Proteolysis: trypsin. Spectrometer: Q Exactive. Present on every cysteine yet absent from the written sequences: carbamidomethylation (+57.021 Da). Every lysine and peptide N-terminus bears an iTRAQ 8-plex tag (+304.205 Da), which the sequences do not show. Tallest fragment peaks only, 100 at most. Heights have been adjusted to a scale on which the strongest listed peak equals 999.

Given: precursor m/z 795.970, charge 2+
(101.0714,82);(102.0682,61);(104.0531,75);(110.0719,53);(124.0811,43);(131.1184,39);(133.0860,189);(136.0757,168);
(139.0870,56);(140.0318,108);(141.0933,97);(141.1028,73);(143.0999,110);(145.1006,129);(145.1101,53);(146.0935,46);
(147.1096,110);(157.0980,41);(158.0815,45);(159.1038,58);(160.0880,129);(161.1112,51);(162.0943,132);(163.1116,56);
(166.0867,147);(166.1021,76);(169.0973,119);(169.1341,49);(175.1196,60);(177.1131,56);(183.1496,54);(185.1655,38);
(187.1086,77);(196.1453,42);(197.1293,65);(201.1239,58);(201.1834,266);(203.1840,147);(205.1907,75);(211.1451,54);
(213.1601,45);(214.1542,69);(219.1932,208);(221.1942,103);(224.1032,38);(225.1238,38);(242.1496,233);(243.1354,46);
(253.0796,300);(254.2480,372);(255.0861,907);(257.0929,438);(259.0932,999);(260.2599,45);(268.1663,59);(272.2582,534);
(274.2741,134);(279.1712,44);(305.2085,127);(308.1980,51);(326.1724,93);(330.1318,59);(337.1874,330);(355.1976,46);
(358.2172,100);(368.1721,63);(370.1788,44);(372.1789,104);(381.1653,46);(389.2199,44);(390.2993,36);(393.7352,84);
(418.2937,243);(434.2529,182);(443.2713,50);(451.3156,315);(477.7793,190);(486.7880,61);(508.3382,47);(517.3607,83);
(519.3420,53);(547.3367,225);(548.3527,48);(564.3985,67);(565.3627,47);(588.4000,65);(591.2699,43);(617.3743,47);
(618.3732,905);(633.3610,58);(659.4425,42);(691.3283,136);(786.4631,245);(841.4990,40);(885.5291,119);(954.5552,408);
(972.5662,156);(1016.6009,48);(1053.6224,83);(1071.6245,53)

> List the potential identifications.
ELAPAVSVLQLF
Confidence: 0.99

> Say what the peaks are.
imm Q = 101.0714; y1 = 166.0867; y2 = 279.1712; cleaved tag = 305.2085; b1 = 434.2529; a2 = 519.3420; b2 = 547.3367; b3 = 618.3732; b5 = 786.4631; b6 = 885.5291; b7-H2O = 954.5552; b7 = 972.5662; b8-H2O = 1053.6224; b8 = 1071.6245

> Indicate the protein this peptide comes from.
Coatomer subunit gamma-2 (COPG2, Q9UBF2), residues 284 to 295 (shared; other genes: 1).

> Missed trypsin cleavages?
Count: 0.

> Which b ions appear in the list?
b1, b2, b3, b5, b6, b7 and b8.

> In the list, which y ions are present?
y1 and y2.